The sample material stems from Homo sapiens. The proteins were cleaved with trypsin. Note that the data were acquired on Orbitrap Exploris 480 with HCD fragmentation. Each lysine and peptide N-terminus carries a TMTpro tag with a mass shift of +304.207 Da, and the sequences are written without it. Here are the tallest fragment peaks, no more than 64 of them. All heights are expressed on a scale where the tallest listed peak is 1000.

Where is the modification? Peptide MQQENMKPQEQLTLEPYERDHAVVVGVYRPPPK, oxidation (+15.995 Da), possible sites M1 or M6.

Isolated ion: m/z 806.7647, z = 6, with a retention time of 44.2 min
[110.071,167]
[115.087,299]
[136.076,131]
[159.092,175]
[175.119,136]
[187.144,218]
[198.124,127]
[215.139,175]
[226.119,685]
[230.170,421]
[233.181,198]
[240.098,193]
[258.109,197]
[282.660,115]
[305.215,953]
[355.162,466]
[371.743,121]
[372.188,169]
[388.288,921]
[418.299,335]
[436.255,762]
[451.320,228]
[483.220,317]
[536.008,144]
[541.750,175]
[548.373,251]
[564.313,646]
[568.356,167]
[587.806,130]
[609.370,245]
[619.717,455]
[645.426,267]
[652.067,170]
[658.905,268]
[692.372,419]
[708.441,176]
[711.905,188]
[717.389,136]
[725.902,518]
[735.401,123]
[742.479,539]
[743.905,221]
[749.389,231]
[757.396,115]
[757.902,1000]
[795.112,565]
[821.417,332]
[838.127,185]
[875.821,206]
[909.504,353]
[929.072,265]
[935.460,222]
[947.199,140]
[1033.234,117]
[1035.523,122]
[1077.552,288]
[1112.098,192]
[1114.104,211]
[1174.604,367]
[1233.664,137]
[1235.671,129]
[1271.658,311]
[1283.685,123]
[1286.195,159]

Checked against b_1 at 436.255, b_2 at 564.313 and b_3 at 692.372: M6 fits, no fit for M1. It sits on M6: MQQENM(ox)KPQEQLTLEPYERDHAVVVGVYRPPPK.

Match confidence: high, 99%
Matched peaks: imm H 110.071, imm Y 136.076, int(LT-CO) 187.144, int(PQ-CO) 198.124, int(LT) 215.139, int(PQ) 226.119, int(QE-H2O) 240.098, int(QE) 258.109, whole tag 305.215, int(PQE) 355.162, y_4^2 371.743, b_1 436.255, y_1 451.320, int(PQEQ) 483.220, y_2 548.373, b_2 564.313, y_8^2 609.370, y_3 645.426, y_9^2 658.905, b_3 692.372, y_10^2 708.441, y_4 742.479, b_7-NH3^2 749.389, b_7^2 757.902, y_18^3 795.112, b_4 821.417, y_19^3 838.127, y_20^3 875.821, y_21^3 909.504, b_5 935.460, y_22^3 947.199